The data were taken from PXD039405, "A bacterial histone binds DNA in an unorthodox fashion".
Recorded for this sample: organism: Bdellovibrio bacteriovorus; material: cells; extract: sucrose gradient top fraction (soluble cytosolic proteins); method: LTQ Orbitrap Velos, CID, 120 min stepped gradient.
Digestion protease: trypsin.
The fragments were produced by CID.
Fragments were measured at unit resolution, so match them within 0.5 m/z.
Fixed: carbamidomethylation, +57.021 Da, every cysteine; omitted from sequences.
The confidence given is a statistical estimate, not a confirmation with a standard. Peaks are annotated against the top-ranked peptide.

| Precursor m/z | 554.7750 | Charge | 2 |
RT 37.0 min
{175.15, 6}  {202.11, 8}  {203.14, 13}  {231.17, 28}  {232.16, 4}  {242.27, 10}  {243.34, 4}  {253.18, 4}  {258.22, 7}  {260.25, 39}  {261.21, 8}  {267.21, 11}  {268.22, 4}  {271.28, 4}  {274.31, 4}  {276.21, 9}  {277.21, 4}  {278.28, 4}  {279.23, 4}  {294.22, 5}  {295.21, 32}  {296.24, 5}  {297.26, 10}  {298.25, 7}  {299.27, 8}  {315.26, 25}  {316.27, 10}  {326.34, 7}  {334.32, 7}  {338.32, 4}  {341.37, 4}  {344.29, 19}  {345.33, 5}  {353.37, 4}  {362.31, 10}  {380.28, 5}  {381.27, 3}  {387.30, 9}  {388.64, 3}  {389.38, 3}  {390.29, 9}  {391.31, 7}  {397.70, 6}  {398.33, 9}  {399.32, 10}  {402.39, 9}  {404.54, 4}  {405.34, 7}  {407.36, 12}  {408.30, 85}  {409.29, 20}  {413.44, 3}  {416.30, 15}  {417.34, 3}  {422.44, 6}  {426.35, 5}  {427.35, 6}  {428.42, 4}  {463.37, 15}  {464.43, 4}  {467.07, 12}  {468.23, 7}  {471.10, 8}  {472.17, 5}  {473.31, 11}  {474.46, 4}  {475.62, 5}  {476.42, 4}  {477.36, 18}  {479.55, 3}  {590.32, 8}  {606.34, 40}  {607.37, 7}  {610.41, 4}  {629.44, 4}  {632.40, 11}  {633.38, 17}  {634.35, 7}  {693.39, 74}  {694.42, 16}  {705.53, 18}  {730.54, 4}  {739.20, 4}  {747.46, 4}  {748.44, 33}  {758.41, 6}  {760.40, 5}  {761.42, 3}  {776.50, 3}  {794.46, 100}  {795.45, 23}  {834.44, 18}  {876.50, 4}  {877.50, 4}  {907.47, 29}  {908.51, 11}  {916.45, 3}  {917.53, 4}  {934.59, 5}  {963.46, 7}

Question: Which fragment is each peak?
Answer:
y1: 175.15
y2: 274.31
y3: 402.39
y5: 606.34
y6: 693.39
y7: 794.46
y8: 907.47
b2: 202.11
b3: 315.26
b4: 416.30
b9: 934.59
y7-H2O: 776.50
b3-H2O: 297.26
b4-H2O: 398.33
b4-NH3: 399.32
b9-H2O: 916.45
b9-NH3: 917.53
b4 isotope: 417.34
y5 isotope: 607.37
y6 isotope: 694.42
y7 isotope: 795.45
y8 isotope: 908.51

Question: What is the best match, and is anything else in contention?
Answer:
- NSLTSGM[+15.9949]QVR (99%)

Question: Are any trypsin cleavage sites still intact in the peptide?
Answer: None were missed.